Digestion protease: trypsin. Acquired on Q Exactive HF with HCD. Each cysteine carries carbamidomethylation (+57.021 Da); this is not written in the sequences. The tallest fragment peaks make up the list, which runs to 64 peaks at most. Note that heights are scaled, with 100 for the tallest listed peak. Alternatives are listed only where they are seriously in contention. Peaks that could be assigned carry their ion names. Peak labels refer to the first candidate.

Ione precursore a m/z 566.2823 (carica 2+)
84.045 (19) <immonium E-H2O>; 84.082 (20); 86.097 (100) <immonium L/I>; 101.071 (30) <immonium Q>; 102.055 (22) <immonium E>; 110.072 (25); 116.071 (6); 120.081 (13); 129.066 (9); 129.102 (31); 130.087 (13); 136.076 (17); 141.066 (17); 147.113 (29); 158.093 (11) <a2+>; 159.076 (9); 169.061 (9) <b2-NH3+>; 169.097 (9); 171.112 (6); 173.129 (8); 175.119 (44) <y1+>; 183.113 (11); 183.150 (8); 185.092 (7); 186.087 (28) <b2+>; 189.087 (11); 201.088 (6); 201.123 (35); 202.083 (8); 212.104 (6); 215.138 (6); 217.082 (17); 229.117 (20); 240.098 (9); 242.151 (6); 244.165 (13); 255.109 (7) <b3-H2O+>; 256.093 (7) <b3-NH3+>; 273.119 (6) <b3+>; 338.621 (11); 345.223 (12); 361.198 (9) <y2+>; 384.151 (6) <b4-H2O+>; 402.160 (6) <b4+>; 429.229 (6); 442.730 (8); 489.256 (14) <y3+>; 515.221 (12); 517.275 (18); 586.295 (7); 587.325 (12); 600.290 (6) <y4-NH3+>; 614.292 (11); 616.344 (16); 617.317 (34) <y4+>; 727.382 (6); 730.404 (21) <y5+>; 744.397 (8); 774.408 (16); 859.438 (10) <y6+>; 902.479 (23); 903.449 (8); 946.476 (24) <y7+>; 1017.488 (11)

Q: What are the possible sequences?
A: ANSEIQQWR
Match probability: 0.99
Likely also present: IDGTQVGDVAR (2+), giving b2+ 229.117, y3+ 345.223, y5+ 517.275, y6+ 616.344, y7+ 744.397